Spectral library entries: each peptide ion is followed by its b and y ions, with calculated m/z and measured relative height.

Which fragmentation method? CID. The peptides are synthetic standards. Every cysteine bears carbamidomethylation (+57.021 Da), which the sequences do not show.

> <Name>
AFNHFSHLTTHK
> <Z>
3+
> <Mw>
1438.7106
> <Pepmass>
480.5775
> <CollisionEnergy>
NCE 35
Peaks
147.113 / 5 (y1)
219.113 / 15 (b2)
235.611 / 3 (b4^2)
284.172 / 3 (y2)
300.179 / 3 (y5^2)
333.156 / 3 (b3)
368.709 / 8 (y6^2)
385.219 / 8 (y3)
412.225 / 28 (y7^2)
421.191 / 100 (b7^2)
470.215 / 12 (b4)
485.759 / 3 (y8^2)
486.267 / 23 (y4)
528.257 / 11 (b9^2)
554.288 / 20 (y9^2)
578.780 / 3 (b10^2)
599.351 / 28 (y5)
611.310 / 57 (y10^2)
617.283 / 8 (b5)
647.310 / 52 (b11^2)
684.844 / 9 (y11^2)
704.315 / 8 (b6)
736.410 / 3 (y6)
823.442 / 6 (y7)
841.374 / 17 (b7)
954.458 / 3 (b8)
970.510 / 3 (y8)
1055.506 / 3 (b9)
1156.553 / 3 (b10)

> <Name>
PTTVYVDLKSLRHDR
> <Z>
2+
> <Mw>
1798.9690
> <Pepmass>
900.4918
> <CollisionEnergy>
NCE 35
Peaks
399.224 / 6 (b4)
427.205 / 11 (y3)
512.804 / 21 (y8^2)
562.287 / 9 (b5)
570.318 / 2 (y9^2)
609.342 / 6 (b11^2)
619.852 / 2 (y10^2)
661.356 / 8 (b6)
696.390 / 2 (y5)
701.383 / 6 (y11^2)
750.918 / 3 (y12^2)
755.922 / 3 (b13^2)
776.383 / 47 (b7)
783.422 / 6 (y6)
801.442 / 8 (y13^2)
813.436 / 12 (b14^2)
851.965 / 20 (y14^2)
1017.562 / 5 (b9)
1024.601 / 65 (y8)
1104.594 / 6 (b10)
1139.628 / 3 (y9)
1217.678 / 3 (b11)
1238.696 / 2 (y10)
1373.779 / 12 (b12)
1510.838 / 5 (b13)
1625.865 / 100 (b14)

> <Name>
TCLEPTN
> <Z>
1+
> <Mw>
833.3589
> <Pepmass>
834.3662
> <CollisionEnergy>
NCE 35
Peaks
262.086 / 7 (b2)
331.161 / 100 (y3)
375.170 / 7 (b3)
460.204 / 10 (y4)
504.212 / 51 (b4)
573.288 / 11 (y5)
601.265 / 4 (b5)
702.313 / 24 (b6)

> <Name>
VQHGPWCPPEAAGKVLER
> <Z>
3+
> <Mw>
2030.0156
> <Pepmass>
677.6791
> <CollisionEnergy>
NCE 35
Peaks
228.134 / 2 (b2)
351.219 / 9 (y6^2)
365.193 / 16 (b3)
386.737 / 2 (y7^2)
417.246 / 2 (y3)
422.215 / 16 (b4)
481.719 / 2 (b8^2)
516.314 / 11 (y4)
535.304 / 7 (y10^2)
583.830 / 69 (y11^2)
594.766 / 2 (b10^2)
630.285 / 7 (b11^2)
644.409 / 9 (y5)
663.845 / 13 (y12^2)
665.803 / 44 (b12^2)
701.430 / 16 (y6)
705.347 / 4 (b6)
756.885 / 4 (y13^2)
758.362 / 2 (b14^2)
772.468 / 7 (y7)
805.411 / 47 (y14^2)
807.896 / 2 (b15^2)
833.922 / 100 (y15^2)
843.505 / 9 (y8)
865.377 / 22 (b7)
902.452 / 76 (y16^2)
928.959 / 7 (b17^2)
972.547 / 2 (y9)
1069.600 / 7 (y10)
1166.653 / 11 (y11)
1188.526 / 2 (b10)

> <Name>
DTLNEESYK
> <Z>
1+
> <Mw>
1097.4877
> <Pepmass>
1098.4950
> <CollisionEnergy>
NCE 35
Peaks
397.208 / 17 (y3)
444.209 / 2 (b4)
526.251 / 20 (y4)
573.251 / 9 (b5)
655.293 / 14 (y5)
702.294 / 7 (b6)
769.336 / 22 (y6)
789.326 / 7 (b7)
882.420 / 21 (y7)
952.389 / 10 (b8)
983.468 / 100 (y8)

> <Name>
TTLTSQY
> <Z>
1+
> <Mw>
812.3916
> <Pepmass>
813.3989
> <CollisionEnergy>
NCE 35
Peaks
310.140 / 16 (y2)
316.187 / 3 (b3)
397.172 / 17 (y3)
417.234 / 20 (b4)
498.219 / 30 (y4)
504.266 / 14 (b5)
611.304 / 38 (y5)
632.325 / 100 (b6)
712.351 / 2 (y6)

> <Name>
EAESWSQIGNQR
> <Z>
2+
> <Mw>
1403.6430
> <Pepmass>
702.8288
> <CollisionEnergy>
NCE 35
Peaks
303.178 / 7 (y2)
330.130 / 4 (b3)
417.220 / 21 (y3)
474.242 / 100 (y4)
494.752 / 3 (y8^2)
538.268 / 7 (y9^2)
587.326 / 46 (y5)
603.241 / 19 (b5)
638.307 / 2 (y11^2)
690.273 / 5 (b6)
715.385 / 19 (y6)
802.417 / 71 (y7)
818.332 / 12 (b7)
931.416 / 27 (b8)
988.496 / 25 (y8)
1075.528 / 18 (y9)
1102.480 / 4 (b10)
1204.571 / 2 (y10)
1230.539 / 4 (b11)

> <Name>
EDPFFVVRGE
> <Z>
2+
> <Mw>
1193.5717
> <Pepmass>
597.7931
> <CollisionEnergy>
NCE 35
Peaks
205.082 / 2 (y2)
245.077 / 4 (b2)
361.183 / 25 (y3)
460.251 / 50 (y4)
475.758 / 100 (y8^2)
489.198 / 4 (b4)
495.756 / 5 (b8^2)
524.267 / 2 (b9^2)
533.272 / 2 (y9^2)
559.320 / 42 (y5)
636.266 / 11 (b5)
706.388 / 23 (y6)
735.335 / 9 (b6)
834.403 / 7 (b7)
853.457 / 3 (y7)
950.509 / 12 (y8)
990.504 / 5 (b8)